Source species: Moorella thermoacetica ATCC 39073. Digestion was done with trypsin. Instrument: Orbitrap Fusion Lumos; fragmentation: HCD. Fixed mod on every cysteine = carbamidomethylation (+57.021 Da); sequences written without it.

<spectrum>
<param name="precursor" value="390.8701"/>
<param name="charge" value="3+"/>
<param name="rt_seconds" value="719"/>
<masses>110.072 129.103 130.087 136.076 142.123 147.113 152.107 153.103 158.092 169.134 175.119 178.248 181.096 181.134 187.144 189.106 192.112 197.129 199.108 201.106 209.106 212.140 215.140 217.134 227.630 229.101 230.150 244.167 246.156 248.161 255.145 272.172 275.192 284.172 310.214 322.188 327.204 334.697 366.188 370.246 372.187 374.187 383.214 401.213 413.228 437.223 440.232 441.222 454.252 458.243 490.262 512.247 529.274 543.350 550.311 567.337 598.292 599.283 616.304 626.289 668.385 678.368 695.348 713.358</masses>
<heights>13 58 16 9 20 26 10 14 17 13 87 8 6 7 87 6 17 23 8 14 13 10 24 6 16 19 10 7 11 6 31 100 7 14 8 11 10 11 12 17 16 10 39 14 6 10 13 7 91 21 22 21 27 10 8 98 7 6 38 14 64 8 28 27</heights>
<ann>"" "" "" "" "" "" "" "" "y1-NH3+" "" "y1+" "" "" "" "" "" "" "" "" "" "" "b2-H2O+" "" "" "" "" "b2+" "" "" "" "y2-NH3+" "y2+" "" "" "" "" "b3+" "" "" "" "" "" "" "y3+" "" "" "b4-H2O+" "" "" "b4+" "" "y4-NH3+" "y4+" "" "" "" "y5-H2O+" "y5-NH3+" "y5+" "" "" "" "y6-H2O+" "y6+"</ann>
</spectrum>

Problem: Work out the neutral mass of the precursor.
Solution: The calculation (m/z − 1.00728) × 3 returns 1169.588 Da.

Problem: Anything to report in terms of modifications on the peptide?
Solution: The answer is no.

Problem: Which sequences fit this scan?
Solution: KTPMPSQEPR (0.99)

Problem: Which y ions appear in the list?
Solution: y1, y2, y3, y4, y5 and y6.